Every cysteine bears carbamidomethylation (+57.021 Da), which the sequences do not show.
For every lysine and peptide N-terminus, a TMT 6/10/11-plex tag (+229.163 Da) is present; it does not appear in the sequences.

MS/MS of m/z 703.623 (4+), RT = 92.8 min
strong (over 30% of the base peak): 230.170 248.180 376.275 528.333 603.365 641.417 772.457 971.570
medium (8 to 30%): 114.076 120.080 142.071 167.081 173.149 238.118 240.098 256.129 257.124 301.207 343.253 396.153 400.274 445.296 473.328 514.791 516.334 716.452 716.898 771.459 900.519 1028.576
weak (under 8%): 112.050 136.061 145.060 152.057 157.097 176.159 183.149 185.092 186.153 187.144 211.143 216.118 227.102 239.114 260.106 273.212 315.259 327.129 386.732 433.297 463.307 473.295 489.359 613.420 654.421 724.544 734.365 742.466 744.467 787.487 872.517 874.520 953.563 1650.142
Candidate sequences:
1) AVQLMQQVASNGATLPSALSAS[+79.9663]K selected as M+1 0.85
2) AVQLMQQVASNGATLPSALS[+79.9663]ASK selected as M+1 0.15
The peaks do not settle the modification site.
Mods: phosphorylation on S22; Formula: C112[13C]8H207N30[15N]2O40PS; Matched intensity: 67%; Bonds covered: 8 of 22; Source protein: BAR/IMD domain-containing adapter protein 2 (BAIAP2, Q9UQB8); Residues: 240-262; Residues whose order the peaks leave open: V8-S22
Peak assignments under the best match: 376.275 y1 | 301.207 b1 | 400.274 b2 | 528.333 b3 | 641.417 b4 | 772.457 b5 | 900.519 b6 | 1028.576 b7 | 445.296 y2-H3PO4 | 516.334 y3-H3PO4 | 603.365 y4-H3PO4 | 716.452 y5-H3PO4 | 787.487 y6-H3PO4 | 874.520 y7-H3PO4 | 971.570 y8-H3PO4 | 273.212 a1 | 613.420 a4 | 744.467 a5 | 872.517 a6 | 157.097 internal PS-CO | 167.081 internal PS-H2O | 183.149 internal LP-CO | 185.092 internal PS | 211.143 internal LP | 238.118 internal PSA-H2O | 256.129 internal PSA | 257.124 internal QQ | 260.106 internal MQ | 230.170 intact tag

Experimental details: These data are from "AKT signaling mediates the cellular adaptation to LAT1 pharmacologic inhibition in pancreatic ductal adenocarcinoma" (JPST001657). Biological source: Homo sapiens. For digestion, trypsin was used. The instrument used was Q Exactive.